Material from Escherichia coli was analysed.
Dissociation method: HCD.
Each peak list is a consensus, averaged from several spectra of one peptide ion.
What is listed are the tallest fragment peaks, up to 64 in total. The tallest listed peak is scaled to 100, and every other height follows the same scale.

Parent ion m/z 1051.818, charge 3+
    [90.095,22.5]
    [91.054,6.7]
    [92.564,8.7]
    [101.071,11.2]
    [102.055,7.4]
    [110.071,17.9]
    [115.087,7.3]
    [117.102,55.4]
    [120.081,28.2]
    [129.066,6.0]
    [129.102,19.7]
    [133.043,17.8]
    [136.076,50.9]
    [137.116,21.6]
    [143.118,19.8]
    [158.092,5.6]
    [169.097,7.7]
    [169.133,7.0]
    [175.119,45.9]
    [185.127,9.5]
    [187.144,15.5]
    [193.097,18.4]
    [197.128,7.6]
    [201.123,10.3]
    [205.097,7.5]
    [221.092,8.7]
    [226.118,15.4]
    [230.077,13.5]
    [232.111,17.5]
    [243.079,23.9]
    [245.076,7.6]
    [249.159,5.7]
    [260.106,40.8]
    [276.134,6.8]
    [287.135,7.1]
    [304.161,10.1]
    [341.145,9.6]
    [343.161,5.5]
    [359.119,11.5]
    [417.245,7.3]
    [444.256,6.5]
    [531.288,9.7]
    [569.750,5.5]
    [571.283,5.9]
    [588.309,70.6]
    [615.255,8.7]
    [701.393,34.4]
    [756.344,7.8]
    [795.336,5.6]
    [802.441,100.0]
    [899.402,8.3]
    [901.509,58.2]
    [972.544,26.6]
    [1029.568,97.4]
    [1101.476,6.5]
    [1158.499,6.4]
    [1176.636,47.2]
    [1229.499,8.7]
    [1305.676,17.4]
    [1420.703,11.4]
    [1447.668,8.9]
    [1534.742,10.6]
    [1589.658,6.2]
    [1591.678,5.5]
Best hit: VC[+57.0215]PQDRLCEGSC[+57.0215]TLNDEFGAVTIGNIER (very high, 99%)
Modified residues: carbamidomethylation on C2 and carbamidomethylation on C12; Intensity explained: 68%; Protein: Glutamate synthase [NADPH] small chain (gltD, P09832); Protein positions: 97-124; Organism: Escherichia coli
Fragment matches: Q immonium 101.071, E immonium 102.055, F immonium 120.081, internal-GA 129.066, C(cam) immonium 133.043, y1-NH3 158.092, y1 175.119, internal-VT 201.123, internal-FG 205.097, internal-PQ 226.118, internal-ND 230.077, a2 232.111, internal-DE 245.076, b2 260.106, internal-FGA 276.134, y2-NH3 287.135, y2 304.161, internal-PQD 341.145, internal-LND 343.161, internal-NDE 359.119, y3 417.245, y4 531.288, y5-NH3 571.283, y5 588.309, y6 701.393, b6 756.344, y7 802.441, y8 901.509, y9 972.544, y10 1029.568, b9 1101.476, b10 1158.499, y11 1176.636, y12 1305.676, y13 1420.703, y26 2+ 1447.668, y14 1534.742